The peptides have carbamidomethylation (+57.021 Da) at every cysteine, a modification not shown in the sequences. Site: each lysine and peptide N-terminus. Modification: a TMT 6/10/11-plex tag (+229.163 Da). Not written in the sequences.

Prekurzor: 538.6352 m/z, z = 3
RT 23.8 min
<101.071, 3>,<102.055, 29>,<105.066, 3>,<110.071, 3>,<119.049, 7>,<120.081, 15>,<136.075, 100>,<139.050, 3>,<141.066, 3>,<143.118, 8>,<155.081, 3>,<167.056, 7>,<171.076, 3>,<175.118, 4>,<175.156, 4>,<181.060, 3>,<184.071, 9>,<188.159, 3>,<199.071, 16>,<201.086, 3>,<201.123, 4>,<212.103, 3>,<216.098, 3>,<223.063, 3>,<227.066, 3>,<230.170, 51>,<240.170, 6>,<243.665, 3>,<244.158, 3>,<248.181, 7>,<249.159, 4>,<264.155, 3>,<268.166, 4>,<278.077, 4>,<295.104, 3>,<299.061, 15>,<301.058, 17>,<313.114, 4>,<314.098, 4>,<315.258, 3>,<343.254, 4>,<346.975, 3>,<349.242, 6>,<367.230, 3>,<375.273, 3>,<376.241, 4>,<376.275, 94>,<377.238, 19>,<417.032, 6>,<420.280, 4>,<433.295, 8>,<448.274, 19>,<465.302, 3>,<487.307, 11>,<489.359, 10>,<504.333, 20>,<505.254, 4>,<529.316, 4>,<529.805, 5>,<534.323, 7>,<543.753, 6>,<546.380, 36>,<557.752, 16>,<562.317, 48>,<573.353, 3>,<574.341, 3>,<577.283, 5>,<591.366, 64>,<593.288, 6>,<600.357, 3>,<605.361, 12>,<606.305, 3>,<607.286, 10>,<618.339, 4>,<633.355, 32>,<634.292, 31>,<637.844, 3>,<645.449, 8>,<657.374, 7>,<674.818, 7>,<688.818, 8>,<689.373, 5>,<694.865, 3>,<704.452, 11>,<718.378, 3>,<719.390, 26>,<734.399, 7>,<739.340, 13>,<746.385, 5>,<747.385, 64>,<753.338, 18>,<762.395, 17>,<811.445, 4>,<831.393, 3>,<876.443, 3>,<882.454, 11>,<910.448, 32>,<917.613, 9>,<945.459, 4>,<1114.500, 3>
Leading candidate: EW[+31.9898]GLYISQK
Probability: 90%
Precursor mass error: -1.8 ppm | Bond coverage: 6 of 8 | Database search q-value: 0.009 | Neutral mass: 1612.884 Da
Fragment assignments: y1 at 376.275, y2 at 504.333, y3 at 591.366, y4 at 704.452, b2 at 577.283, b4 at 747.385, b5 at 910.448, y2-NH3 at 487.307, y2-NH3^2+ at 244.158, y3-H2O at 573.353, y3-NH3 at 574.341, a3 at 606.305, a4 at 719.390, a5 at 882.454, immonium Q at 101.071, immonium E at 102.055, immonium Y at 136.075, cleaved tag at 230.170

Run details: The sample comes from Qipengyuania flava. Conditions of this sample: strain: 21-3; genome: CP032228; material: cells; genotype: wild type; medium: 2216E marine broth in artificial seawater. Enzymatic digestion was performed using trypsin. Data were collected with HCD fragmentation on Q Exactive Plus.